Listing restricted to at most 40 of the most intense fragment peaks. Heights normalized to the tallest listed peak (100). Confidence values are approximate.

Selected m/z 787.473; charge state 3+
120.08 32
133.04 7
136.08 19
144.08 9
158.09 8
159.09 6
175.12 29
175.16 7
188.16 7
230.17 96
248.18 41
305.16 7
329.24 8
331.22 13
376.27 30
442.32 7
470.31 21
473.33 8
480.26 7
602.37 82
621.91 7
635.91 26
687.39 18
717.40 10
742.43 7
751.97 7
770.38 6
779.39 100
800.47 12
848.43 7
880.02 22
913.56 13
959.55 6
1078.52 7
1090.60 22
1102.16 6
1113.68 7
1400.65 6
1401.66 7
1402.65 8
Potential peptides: {"[+229.1629]-TINEILK[+229.1629]PYIDPEK[+229.1629]": "99%"}
Elemental formula: C101[13C]12H185N20[15N]3O30 | Intensity explained: 49% | Cleavages seen: 8 of 13 | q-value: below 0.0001 | From protein: Box C/D snoRNA protein 1 (ZNHIT6, Q9NWK9) | Organism: Homo sapiens | Order taken from the database: I2-E4, P8-I10, P12-E13
Labelled peaks: 376.27 y1; 602.37 y3; 717.40 y4; 1090.60 y7; 331.22 b1; 687.39 b4; 800.47 b5; 913.56 b6; 635.91 b7++; 880.02 b11++; 136.08 imm(Y); 230.17 cleaved tag

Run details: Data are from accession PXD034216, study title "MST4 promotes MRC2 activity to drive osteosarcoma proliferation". The sample comes from Homo sapiens. Experimental condition: strain: SaOS-2; material: osteosarcoma cells; tmt mix: MST4 overexpression and empty vector control, three replicates each. Peptides were produced with trypsin as the protease. Fragment spectra were generated by HCD and measured on Orbitrap Fusion.